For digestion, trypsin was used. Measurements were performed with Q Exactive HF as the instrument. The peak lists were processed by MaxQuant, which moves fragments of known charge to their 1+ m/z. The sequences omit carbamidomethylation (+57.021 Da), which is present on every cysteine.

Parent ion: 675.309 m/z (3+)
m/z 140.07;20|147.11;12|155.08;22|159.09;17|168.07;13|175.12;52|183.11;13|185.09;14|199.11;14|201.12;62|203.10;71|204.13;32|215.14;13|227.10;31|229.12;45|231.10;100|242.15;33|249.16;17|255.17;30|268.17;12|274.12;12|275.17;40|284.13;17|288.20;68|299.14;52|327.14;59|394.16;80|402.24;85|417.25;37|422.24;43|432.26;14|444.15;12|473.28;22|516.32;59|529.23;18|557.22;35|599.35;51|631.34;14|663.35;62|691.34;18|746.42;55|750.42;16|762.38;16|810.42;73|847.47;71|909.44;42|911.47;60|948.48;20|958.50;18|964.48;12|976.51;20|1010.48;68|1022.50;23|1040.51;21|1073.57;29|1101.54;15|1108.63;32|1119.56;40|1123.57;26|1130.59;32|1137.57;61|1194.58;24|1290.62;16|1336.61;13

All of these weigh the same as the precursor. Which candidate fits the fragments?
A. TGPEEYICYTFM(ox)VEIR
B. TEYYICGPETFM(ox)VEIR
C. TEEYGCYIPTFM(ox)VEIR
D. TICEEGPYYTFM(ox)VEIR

B, which is TEYYICGPETFM(ox)VEIR.

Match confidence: firm, 99%
What each peak is: 231.10 b2, 394.16 b3, 810.42 y6, 203.10 a2, 847.47 y7-CH4SO, 288.20 y2, 663.35 y5, 1137.57 y9, 911.47 y7, 516.32 y4, 746.42 y6-CH4SO, 175.12 y1, 599.35 y5-CH4SO, 1119.56 y9-H2O, 417.25 y3, 557.22 b4, 1130.59 y10-CH4SO, 1073.57 y9-CH4SO, 1194.58 y10, 1022.50 y8-H2O, 1040.51 y8, 976.51 y8-CH4SO, 529.23 a4, 284.13 int(GPE), 1290.62 y11-CH4SO, 1336.61 y11-H2O